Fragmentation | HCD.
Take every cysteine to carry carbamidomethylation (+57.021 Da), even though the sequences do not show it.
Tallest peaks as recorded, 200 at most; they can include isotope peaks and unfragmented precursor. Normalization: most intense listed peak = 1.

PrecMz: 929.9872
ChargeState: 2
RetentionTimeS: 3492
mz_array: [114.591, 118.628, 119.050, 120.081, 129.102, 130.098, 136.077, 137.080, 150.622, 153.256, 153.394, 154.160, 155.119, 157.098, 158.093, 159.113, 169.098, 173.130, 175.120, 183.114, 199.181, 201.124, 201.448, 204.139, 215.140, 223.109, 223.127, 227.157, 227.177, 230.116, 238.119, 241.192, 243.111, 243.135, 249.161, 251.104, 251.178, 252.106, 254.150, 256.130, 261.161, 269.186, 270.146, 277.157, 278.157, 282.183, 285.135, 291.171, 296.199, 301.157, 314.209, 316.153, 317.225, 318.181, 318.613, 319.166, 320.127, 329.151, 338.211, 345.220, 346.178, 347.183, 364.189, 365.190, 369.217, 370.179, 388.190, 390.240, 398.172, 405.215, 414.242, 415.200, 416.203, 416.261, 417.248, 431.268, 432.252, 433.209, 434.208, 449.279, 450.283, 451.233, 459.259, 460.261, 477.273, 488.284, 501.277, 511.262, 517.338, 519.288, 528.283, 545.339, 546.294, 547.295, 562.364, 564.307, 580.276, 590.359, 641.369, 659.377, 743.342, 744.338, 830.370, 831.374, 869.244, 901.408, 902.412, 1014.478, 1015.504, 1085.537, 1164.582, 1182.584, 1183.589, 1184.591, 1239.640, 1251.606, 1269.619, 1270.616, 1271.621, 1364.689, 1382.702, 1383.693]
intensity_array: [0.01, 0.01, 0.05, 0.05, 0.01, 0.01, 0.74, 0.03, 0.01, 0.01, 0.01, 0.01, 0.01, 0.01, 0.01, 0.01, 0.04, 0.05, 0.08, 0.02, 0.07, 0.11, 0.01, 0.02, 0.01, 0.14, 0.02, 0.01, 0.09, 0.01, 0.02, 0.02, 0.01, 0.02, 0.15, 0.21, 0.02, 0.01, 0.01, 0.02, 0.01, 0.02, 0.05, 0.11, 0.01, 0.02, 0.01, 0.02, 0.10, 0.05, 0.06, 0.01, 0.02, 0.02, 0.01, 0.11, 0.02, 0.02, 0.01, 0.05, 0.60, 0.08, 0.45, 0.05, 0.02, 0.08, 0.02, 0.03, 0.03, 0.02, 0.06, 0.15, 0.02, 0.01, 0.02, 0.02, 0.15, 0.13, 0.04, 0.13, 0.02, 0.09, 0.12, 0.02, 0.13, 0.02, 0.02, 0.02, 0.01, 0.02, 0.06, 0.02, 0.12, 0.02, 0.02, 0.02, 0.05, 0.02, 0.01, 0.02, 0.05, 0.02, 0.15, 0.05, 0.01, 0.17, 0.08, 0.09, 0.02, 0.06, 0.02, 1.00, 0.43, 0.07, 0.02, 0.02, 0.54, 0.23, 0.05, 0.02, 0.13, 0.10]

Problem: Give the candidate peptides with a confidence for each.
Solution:
#1 LSYLLSPALASYEFER (confidence 99%)

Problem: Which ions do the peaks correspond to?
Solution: immonium F at 120.08, immonium Y at 136.08, immonium Y iso1 at 137.08, y(1)-NH3 at 158.09, int. PA at 169.10, a(2) at 173.13, y(1) at 175.12, b(2)-H2O at 183.11, int. LL-CO at 199.18, b(2) at 201.12, int. SY-CO at 223.11, int. LL at 227.18, int. SPA-H2O at 238.12, int. YL-CO at 249.16, int. SY at 251.10, int. SY iso1 at 252.11, int. SPA at 256.13, int. YL at 277.16, int. PAL at 282.18, int. LLS-H2O at 296.20, int. LLS at 314.21, b(3)-H2O at 346.18, b(3)-H2O iso1 at 347.18, b(3) at 364.19, b(3) iso1 at 365.19, int. LSPA at 369.22, int. YLL at 390.24, a(4) at 449.28, a(4) iso1 at 450.28, y(3) at 451.23, b(4)-H2O at 459.26, b(4)-H2O iso1 at 460.26, b(4) at 477.27, a(5) at 562.36, y(4) at 580.28, b(5) at 590.36, b(6)-H2O at 659.38, y(5) at 743.34, y(6) at 830.37, y(6) iso1 at 831.37, y(7) at 901.41, y(7) iso1 at 902.41, y(9) at 1085.54, y(10)-H2O at 1164.58, y(10) at 1182.58, y(10) iso1 at 1183.59, y(10) iso2 at 1184.59, y(11)-H2O at 1251.61, y(11) at 1269.62, y(11) iso1 at 1270.62, y(11) iso2 at 1271.62, y(12)-H2O at 1364.69, y(12) at 1382.70, y(12) iso1 at 1383.69

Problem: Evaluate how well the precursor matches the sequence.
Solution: The computed m/z is 929.9829; the error is therefore +4.6 ppm.

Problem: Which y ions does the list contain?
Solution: y1, y3, y4, y5, y6, y7, y9, y10, y11 and y12.

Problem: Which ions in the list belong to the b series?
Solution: b2, b3, b4 and b5.

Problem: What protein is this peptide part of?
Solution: Centrosomal protein of 76 kDa (CEP76, Q8TAP6), residues 553 to 568.